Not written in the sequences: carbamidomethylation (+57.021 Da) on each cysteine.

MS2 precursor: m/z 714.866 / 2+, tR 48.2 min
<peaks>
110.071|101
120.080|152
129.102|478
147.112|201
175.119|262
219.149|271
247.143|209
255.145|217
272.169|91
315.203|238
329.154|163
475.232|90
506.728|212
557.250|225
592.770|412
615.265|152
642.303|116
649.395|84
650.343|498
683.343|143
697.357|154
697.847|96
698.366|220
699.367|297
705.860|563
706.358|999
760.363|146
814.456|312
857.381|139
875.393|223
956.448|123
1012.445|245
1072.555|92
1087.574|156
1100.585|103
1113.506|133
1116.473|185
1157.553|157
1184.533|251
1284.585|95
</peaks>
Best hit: EAREEPLFANPR
Confidence: fairly confident
PTMs: none
Intensity explained: 39%
Bonds covered: 5 of 11
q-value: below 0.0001
Identified fragments: 120.080 (immonium F), 175.119 (y1), 255.145 (y2-NH3), 272.169 (y2), 615.265 (b5), 650.343 (y11^2), 705.860 (p-H2O^2), 706.358 (p-NH3^2), 814.456 (y7), 1072.555 (y9), 1157.553 (b10)

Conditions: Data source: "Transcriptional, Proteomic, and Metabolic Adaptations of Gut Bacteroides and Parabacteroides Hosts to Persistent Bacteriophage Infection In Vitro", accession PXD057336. Digest: trypsin. Peptides were fragmented with HCD and the spectra were recorded on Orbitrap Exploris 480.